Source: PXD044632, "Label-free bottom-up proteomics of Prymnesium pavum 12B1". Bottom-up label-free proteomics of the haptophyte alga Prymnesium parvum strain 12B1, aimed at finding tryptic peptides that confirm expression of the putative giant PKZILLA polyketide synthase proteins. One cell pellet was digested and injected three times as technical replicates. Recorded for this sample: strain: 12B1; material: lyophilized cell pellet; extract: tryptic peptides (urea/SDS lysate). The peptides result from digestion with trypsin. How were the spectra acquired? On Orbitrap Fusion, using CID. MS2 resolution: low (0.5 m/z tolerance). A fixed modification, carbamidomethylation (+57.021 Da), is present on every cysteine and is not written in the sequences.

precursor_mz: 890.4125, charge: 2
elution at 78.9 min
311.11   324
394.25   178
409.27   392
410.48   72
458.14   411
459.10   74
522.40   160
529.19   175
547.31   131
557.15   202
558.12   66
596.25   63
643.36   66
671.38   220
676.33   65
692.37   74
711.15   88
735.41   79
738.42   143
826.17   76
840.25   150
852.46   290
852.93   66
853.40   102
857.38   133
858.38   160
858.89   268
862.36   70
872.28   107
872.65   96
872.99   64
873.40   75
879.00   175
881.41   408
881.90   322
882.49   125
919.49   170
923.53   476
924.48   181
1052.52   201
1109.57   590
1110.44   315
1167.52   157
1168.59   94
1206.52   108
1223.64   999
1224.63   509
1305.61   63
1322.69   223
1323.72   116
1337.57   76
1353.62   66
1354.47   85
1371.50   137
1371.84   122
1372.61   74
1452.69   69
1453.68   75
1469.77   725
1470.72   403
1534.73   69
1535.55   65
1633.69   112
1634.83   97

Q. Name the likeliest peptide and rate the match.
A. YM[Oxidation]FVNGEANSEIYVK
Est. probability: 0.99

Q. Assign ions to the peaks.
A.
b2 311.11
y3 409.27
b3 458.14
b3 13C 459.10
y4 522.40
a4 529.19
b4 557.15
b4 13C 558.12
a5 643.36
b5 671.38
y13^2 735.41
y6 738.42
b7-NH3 840.25
y7 852.46
b7 857.38
precursor-H2O^2 881.41
y8 923.53
y8 13C 924.48
y9 1052.52
y10 1109.57
y10 13C 1110.44
y11-NH3 1206.52
y11 1223.64
y11 13C 1224.63
y12-NH3 1305.61
y12 1322.69
y12 13C 1323.72
b12-H2O 1353.62
b12 1371.50
y13-NH3 1452.69
y13-NH3 13C 1453.68
y13 1469.77
y13 13C 1470.72
b13 1534.73
b13 13C 1535.55
b14 1633.69
b14 13C 1634.83

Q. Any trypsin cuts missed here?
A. No.

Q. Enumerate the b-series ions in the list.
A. b2, b3, b4, b5, b7, b12, b13 and b14.